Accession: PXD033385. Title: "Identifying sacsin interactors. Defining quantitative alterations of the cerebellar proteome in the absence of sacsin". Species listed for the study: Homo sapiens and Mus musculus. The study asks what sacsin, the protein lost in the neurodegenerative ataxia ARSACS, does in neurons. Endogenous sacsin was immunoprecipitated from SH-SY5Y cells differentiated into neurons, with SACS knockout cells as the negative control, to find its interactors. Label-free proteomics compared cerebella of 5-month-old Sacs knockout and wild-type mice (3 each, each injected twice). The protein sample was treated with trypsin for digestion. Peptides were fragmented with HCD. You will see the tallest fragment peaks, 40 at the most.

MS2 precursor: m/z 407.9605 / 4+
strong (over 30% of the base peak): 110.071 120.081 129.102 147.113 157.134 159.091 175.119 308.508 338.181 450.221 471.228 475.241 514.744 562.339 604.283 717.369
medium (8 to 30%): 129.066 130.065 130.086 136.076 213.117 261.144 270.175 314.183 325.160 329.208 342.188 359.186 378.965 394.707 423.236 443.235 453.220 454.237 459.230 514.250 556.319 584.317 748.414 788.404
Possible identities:
1. ERGQLQEAIEHYR (99%)
Mods: none
Chemical formula: C69H109N23O23
Calculated mass: 1627.8067 Da
Observed mass: 1627.813 Da
Order taken from the database: E1-Q4
Peaks accounted for: y1 (175.119), y2 (338.181), y3 (475.241), y4 (604.283), y5 (717.369), y5^2 (359.186), y6 (788.404), y6^2 (394.707), y7^2 (459.230), b4 (471.228), b5 (584.317), y7-H2O^2 (450.221), y8-H2O^2 (514.250), y8-NH3^2 (514.744), b3-H2O (325.160), b4-H2O (453.220), a4 (443.235), a5 (556.319), internal RGQ (342.188), Imm-H (110.071), Imm-Y (136.076)